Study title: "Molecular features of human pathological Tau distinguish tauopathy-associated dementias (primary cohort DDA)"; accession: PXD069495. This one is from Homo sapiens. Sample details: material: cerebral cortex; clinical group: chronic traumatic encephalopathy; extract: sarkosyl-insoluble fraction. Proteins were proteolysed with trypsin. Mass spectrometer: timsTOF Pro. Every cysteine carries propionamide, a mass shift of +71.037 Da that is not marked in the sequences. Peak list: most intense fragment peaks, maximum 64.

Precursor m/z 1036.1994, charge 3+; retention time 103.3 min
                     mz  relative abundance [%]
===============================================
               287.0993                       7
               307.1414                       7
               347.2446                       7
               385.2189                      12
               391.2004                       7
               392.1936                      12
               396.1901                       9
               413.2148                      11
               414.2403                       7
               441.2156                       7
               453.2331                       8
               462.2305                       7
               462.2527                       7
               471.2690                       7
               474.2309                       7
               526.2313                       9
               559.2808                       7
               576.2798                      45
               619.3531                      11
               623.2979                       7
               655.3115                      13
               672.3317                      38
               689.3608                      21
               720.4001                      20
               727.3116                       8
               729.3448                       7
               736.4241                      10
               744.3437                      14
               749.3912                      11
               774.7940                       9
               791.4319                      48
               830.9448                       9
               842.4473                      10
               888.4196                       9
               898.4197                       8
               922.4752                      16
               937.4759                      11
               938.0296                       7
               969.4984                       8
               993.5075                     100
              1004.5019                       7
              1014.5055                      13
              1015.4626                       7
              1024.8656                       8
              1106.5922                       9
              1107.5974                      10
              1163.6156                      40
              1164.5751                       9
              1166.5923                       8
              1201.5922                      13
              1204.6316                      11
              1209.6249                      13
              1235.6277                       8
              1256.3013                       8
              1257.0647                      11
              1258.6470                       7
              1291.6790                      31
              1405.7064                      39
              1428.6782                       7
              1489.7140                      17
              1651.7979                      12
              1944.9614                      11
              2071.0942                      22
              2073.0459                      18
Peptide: ANLNYIGLDGNIGCLVNGAGLAMATMDIIK - 0.90
Mods: only the fixed ones; Calculated monoisotopic mass: 3105.5661 Da; Backbone bonds with an ion: 14 of 29; From protein: Succinate--CoA ligase [ADP-forming] subunit beta, mitochondrial (SUCLA2, Q9P2R7); Location: 307-336; Protein's organism: Homo sapiens
Matched peaks: internal DGN (287.0993), a4 (385.2189), internal LNY (391.2004), b4-NH3 (396.1901), b4 (413.2148), y8-NH3++ (453.2331), b5 (576.2798), y5 (619.3531), b6-NH3 (672.3317), b6 (689.3608), y6 (720.4001), b7-NH3 (729.3448), y7 (791.4319), b8-NH3 (842.4473), y8 (922.4752), y9 (993.5075), b10-NH3 (1014.5055), y10 (1106.5922), y10 M+1 (1107.5974), y11 (1163.6156), y24++ (1209.6249), b12 (1258.6470), y13 (1291.6790), y14 (1405.7064), b14 (1489.7140)